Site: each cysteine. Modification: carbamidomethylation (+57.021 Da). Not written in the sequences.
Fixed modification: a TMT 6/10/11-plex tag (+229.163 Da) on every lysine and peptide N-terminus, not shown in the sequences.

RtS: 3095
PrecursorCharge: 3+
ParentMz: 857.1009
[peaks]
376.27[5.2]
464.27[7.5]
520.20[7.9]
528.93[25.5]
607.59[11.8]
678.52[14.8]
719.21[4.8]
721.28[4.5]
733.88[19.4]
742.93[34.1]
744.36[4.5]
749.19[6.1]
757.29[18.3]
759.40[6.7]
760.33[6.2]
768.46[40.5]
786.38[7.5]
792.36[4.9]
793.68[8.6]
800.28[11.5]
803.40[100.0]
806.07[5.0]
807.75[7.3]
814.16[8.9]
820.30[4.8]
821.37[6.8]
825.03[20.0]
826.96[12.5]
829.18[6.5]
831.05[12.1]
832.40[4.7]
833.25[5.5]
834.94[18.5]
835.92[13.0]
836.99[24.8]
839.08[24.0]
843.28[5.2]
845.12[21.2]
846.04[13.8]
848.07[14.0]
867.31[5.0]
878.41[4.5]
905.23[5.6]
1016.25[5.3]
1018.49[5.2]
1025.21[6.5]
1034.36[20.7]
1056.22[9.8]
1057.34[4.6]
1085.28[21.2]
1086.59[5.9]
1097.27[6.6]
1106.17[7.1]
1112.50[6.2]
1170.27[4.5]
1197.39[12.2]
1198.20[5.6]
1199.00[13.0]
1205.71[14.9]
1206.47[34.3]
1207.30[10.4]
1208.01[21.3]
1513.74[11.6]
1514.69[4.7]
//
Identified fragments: {"y1 +K": 376.27, "y3 +SG": 520.20, "y5 +NS": 721.28, "y6 +A": 792.36, "y8++ +E(na)I": 528.93, "y11++ +LAD": 678.52, "y12++ +E": 742.93, "y13++ +D": 800.28, "y14++ +R": 878.41, "b11": 1513.74, "b11++": 757.29, "y12-H2O++": 733.88, "a5": 786.38, "y4 or b8++": 607.59, "b11 isotope": 1514.69}
Plausible peptides: {"QAQQERDELADEIANSSGK + a sodium ion in place of a proton (+21.982 Da) (site open)": "highly likely"}
Protein match: Myosin-9 (MYH9, P35579)
Position in protein: 1698-1716
Protein's organism: Homo sapiens

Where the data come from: This sample is of Homo sapiens origin. Sample details: run type: fraction series; material: hiPSC-derived pancreatic endocrine cells and adult pancreatic islets (mixed in TMT pool); extract: basic pH reversed-phase peptide fraction. Proteolysis: trypsin. Acquired on Orbitrap Fusion with CID. Fragment tolerance: 0.5 m/z.